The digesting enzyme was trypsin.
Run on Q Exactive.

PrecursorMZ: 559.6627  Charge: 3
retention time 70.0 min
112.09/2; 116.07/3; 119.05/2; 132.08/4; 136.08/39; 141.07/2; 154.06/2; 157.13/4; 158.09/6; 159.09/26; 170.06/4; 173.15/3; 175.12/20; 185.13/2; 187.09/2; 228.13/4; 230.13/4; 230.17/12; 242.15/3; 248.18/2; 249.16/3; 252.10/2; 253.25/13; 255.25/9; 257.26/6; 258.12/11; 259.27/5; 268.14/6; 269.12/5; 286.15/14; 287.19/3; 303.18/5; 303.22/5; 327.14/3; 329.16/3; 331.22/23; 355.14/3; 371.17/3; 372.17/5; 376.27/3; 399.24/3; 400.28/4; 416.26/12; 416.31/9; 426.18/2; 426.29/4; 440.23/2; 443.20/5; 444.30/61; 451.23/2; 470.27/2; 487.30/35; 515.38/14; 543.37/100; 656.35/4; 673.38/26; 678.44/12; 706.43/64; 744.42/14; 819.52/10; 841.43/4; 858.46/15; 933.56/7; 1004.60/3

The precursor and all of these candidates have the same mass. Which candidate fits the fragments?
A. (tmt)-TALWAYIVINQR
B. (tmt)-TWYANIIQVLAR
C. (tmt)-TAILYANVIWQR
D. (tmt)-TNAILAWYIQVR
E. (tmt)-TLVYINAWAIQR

E
Count of matched b and y ions: 3 for A, 2 for B, 3 for C, 2 for D and 14 for E.

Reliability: high
What each peak is: 543.37 is b3, 706.43 is b4, 444.30 is b2, 136.08 is imm(Y), 487.30 is y4, 159.09 is imm(W), 673.38 is y5, 331.22 is b1, 175.12 is y1, 858.46 is y7, 744.42 is y6, 286.15 is y2-NH3, 515.38 is a3, 230.17 is whole tag, 678.44 is a4, 416.26 is y3, 258.12 is int AW, 819.52 is b5, 416.31 is a2, 933.56 is b6, 158.09 is y1-NH3, 443.20 is int NAWA, 303.18 is y2, 372.17 is int NAW, 303.22 is a1, 841.43 is y7-NH3, 426.29 is b2-H2O, 230.13 is int AW-CO, 157.13 is int AI-CO, 656.35 is y5-NH3, 228.13 is int IN, 329.16 is int AWA, 242.15 is int IQ, 399.24 is y3-NH3, 1004.60 is b7, 470.27 is y4-NH3, 185.13 is int AI, 112.09 is imm(R-NH3)